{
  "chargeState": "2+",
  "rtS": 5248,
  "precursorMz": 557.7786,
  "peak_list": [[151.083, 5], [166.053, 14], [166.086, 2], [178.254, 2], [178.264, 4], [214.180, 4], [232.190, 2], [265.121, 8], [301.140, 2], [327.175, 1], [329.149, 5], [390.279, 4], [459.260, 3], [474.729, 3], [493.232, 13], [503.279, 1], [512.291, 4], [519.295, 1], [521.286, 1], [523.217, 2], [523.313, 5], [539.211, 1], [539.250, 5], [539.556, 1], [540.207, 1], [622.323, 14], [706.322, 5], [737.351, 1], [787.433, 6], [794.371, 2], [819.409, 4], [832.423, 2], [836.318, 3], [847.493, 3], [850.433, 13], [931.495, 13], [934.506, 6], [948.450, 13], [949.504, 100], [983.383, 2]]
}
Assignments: 166.05 = y1 +M(+15.99), 265.12 = y2 +V, 493.23 = y4 +DL, 459.26 = b4, 622.32 = b5 +Y, 737.35 = b6 +D, 850.43 = b7 +L, 949.50 = b8 +V, 832.42 = b7-H2O, 931.50 = b8-H2O, 539.25 = int. FLYD
Rank 1: TPFLYDLVM(+15.99) [very high]
Modified residues: oxidation on M9 | Formula: C53H79N9O15S | Theoretical neutral mass: 1113.5416 Da | Precursor error: +0.9 ppm | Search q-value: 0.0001 | Precursor neutral mass: 1113.543 Da | Stretches of unproven order: T1-L4

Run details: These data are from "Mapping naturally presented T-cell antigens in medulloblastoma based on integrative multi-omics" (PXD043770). organism=Homo sapiens. Sample details: material: brain tumor tissue; clinical group: medulloblastoma; extract: HLA class I immunoprecipitation (W6/32). Take into account that no protease digestion was applied to these peptides. The measurements used Orbitrap Fusion Lumos as the mass spectrometer and CID for fragmentation.